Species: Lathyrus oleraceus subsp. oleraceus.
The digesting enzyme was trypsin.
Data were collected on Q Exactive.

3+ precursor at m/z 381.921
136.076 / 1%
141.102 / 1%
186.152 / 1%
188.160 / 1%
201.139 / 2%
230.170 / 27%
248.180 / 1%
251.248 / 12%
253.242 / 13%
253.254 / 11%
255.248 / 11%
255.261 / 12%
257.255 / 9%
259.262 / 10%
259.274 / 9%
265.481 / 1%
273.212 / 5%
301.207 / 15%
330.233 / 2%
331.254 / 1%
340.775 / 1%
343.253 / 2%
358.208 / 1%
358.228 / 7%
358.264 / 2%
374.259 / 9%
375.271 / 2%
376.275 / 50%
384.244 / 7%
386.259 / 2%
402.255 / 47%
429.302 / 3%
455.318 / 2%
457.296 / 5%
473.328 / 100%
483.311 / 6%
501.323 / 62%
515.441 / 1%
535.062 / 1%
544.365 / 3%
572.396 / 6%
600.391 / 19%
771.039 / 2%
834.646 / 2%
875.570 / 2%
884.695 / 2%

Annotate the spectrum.
mz,ion
376.28,y1 +K[+229.1629]
473.33,y2 +P
544.37,y3 +A
301.21,b1 +[+229.1629]-A
402.26,b2 +T
501.32,b3 +V
600.39,b4 +V
358.26,y1-H2O
455.32,y2-H2O
384.24,b2-H2O
483.31,b3-H2O
273.21,a1
374.26,a2
572.40,a4
230.17,whole tag

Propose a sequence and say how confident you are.
[+229.1629]-ATVVAPK[+229.1629]
Match confidence: very strong

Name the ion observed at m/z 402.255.
Peak m/z 402.255 -> b2: the first 2 residues (AT), charge 1+.

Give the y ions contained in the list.
y1, y2 and y3.

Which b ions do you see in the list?
b1, b2, b3 and b4.